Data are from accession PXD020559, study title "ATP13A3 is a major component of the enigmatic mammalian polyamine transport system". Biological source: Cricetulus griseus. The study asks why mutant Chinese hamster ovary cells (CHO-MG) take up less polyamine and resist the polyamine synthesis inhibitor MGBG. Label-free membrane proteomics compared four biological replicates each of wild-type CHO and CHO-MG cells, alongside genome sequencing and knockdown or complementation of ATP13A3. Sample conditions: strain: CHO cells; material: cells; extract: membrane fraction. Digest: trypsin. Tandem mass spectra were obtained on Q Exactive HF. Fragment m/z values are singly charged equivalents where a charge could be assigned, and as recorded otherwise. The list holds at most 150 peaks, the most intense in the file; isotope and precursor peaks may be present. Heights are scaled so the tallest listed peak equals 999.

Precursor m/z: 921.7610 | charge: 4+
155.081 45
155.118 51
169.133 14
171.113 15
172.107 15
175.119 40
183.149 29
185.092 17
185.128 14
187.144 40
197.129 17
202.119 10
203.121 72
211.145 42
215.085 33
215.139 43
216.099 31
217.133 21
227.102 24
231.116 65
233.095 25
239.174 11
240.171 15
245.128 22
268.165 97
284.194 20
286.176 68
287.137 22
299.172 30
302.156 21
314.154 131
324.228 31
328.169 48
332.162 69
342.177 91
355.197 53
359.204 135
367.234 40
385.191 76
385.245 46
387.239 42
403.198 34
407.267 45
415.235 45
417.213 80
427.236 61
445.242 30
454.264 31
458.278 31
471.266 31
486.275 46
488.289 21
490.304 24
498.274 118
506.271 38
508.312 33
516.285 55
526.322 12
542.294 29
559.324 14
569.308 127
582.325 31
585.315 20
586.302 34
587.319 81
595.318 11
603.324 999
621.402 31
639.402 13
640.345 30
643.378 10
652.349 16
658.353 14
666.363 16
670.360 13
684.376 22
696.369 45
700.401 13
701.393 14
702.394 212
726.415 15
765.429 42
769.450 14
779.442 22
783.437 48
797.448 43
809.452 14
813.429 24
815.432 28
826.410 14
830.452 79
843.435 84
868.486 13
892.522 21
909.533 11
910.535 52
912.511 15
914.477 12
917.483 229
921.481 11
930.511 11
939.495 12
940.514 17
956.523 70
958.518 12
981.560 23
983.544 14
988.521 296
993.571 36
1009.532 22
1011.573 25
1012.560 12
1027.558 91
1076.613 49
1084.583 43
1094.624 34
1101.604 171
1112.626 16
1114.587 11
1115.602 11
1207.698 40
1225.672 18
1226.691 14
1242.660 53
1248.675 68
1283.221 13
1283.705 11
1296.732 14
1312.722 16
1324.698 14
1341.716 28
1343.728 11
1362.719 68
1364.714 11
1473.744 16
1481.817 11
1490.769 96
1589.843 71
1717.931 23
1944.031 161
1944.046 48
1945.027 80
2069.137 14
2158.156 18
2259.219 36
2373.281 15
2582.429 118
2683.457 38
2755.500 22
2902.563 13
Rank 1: VMTIAPGLFATPLLTTLPEKVQNFLASQVPFPSR (0.99)
Chemical formula: C172H275N41O46S
Theoretical neutral mass: 3683.0161 Da
Share of listed intensity explained: 71%
Measured neutral mass: 3683.015 Da
Order not fixed by the main ion series: V1-M2, P6-G7, P12-L13, T16-L17, P18-E19, P32-S33
Marked peaks: 175.119 is y1, 359.204 is y3, 506.271 is y4, 603.324 is y5, 702.394 is y6, 830.452 is y7, 917.483 is y8, 988.521 is y9, 1101.604 is y10, 1248.675 is y11, 1362.719 is y12, 1490.769 is y13, 1589.843 is y14, 1717.931 is y15, 1944.031 is y17, 2158.156 is y19, 2259.219 is y20, 2582.429 is y23, 2683.457 is y24, 231.116 is b2, 332.162 is b3, 445.242 is b4, 516.285 is b5, 670.360 is b7, 783.437 is b8, 930.511 is b9, 1312.722 is b13, 245.128 is y2-NH3, 342.177 is y3-NH3, 585.315 is y5-H2O, 586.302 is y5-NH3, 684.376 is y6-H2O, 813.429 is y7-NH3, 542.294 is y10-H2O++, 1473.744 is y13-NH3, 314.154 is b3-H2O, 427.236 is b4-H2O, 498.274 is b5-H2O, 595.318 is b6-H2O, 652.349 is b7-H2O, 765.429 is b8-H2O, 912.511 is b9-H2O, 983.544 is b10-H2O, 1084.583 is b11-H2O, 1283.221 is b24-H2O++, 1283.705 is b24-NH3++, 203.121 is a2, 488.289 is a5, 155.081 is internal PG, 169.133 is internal VP-CO, 171.113 is internal GL, 183.149 is internal PL-CO, 185.092 is internal PS, 185.128 is internal IA, 187.144 is internal TI-CO, 197.129 is internal VP, 211.145 is internal PL, 215.085 is internal MT-H2O, 215.139 is internal TI, 216.099 is internal SQ, 227.102 is internal PE, 233.095 is internal MT, 268.165 is internal PGL, 286.176 is internal TIA, 287.137 is internal ASQ, 324.228 is internal PLL, 355.197 is internal PEK, 415.235 is internal PGLF, 417.213 is internal MTIA, 454.264 is internal PEKV, 526.322 is internal PLLTT, 582.325 is internal PEKVQ, 587.319 is internal PGLFAT, 639.402 is internal PLLTTL, 696.369 is internal PEKVQN, 1945.027 is y17 iso1